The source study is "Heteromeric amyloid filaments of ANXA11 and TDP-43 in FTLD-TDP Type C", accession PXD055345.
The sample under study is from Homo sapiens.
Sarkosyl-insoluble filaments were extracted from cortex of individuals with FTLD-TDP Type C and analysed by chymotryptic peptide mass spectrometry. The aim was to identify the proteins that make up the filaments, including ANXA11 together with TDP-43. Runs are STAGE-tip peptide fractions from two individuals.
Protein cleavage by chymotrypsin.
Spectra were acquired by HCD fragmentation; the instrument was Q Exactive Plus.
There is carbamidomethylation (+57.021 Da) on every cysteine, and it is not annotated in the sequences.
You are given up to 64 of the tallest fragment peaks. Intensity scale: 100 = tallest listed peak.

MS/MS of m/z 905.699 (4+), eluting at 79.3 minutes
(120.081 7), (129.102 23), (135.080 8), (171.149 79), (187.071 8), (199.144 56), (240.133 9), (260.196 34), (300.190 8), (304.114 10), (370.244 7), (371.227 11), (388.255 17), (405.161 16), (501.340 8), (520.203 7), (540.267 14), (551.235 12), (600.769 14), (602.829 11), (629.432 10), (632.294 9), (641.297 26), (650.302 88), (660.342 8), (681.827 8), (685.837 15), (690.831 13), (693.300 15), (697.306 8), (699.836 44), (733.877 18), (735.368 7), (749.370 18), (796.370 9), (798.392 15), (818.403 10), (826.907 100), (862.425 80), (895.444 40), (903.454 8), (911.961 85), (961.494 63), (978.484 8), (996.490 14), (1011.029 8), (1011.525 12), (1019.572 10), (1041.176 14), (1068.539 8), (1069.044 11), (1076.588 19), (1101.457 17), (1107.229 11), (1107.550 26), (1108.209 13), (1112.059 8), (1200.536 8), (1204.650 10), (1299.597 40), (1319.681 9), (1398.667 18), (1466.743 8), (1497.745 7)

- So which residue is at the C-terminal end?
  Leucine or isoleucine [L/I].

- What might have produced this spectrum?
  NWVVTAAHCGVTTSDVVVAGEFDQGSSSEKIQKL
Est. probability: 99%
Other candidates: n/a

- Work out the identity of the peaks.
  imm. F 120.081 | int(VV-CO) 171.149 | int(GE) 187.071 | int(VV) 199.144 | y2 260.196 | int(VVT) 300.190 | int(TSD) 304.114 | y3-H2O 370.244 | y3-NH3 371.227 | y3 388.255 | int(TTSD) 405.161 | y4 501.340 | int(EFDQ) 520.203 | y11(2+) 602.829 | y5 629.432 | y12(2+) 660.342 | y13(2+) 733.877 | y14(2+) 798.392 | y15(2+) 826.907 | y16(2+) 862.425 | y17-NH3(2+) 903.454 | y17(2+) 911.961 | y18(2+) 961.494 | y19(2+) 1011.029 | y19(2+) M+1 1011.525 | y9 1019.572 | y30(3+) 1041.176 | y20(2+) 1068.539 | y20(2+) M+1 1069.044 | y10 1076.588 | y32(3+) 1107.229 | y21(2+) 1112.059 | y11 1204.650 | y12 1319.681 | y13 1466.743

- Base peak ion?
  m/z 826.907 is assigned as y15(2+), that is, the last 15 residues (GEFDQGSSSEKIQKL), charge 2+.

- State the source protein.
  Chymotrypsinogen A (P00766, Bos taurus), residues 50 to 83.

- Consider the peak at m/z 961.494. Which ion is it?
  You are looking at y18(2+) at m/z 961.494, which corresponds to the last 18 residues (VVAGEFDQGSSSEKIQKL), charge 2+.

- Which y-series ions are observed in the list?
  y2, y3, y4, y5, y9, y10, y11, y12, y13, y14, y15, y16, y17, y18, y19, y20, y21, y30 and y32.